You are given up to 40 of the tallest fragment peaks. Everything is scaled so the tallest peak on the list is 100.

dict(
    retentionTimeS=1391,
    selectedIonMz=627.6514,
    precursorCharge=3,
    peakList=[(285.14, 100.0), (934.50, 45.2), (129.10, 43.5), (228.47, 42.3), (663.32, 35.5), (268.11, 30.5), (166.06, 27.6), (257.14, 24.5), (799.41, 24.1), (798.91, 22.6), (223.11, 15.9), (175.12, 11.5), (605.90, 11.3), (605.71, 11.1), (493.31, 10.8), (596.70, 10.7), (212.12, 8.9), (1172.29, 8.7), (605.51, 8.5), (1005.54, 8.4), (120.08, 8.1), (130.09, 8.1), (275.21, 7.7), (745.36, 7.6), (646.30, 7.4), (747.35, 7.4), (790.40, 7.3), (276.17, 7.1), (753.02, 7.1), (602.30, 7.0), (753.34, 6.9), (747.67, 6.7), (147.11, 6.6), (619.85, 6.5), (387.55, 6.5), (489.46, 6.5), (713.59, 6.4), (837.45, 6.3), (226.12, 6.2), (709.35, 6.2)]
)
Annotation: 147.11 is y1, 275.21 is y2, 493.31 is y4, 837.45 is y8, 934.50 is y9, 1005.54 is y10, 798.91 is y15++, 285.14 is b2, 129.10 is y1-H2O, 130.09 is y1-NH3, 790.40 is y15-NH3++, 257.14 is a2, 226.12 is APG internal, 663.32 is PDKNHA internal, 120.08 is imm(F), 799.41 is y15++ M+1
Assignment: FHPDKNHAPGATDAFKK [strong]
Chemical formula: C85H125N25O24; Calculated mass: 1879.9329 Da; Precursor mass error: -0.3 ppm; Bonds covered: 7 of 16; Protein match: DnaJ homolog subfamily B member 14 (DNAJB14, Q8TBM8); Species: Homo sapiens

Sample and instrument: The sample was sourced from Homo sapiens. Proteins were cut into peptides with trypsin. Spectra were acquired by HCD fragmentation; the instrument was Orbitrap Exploris 480.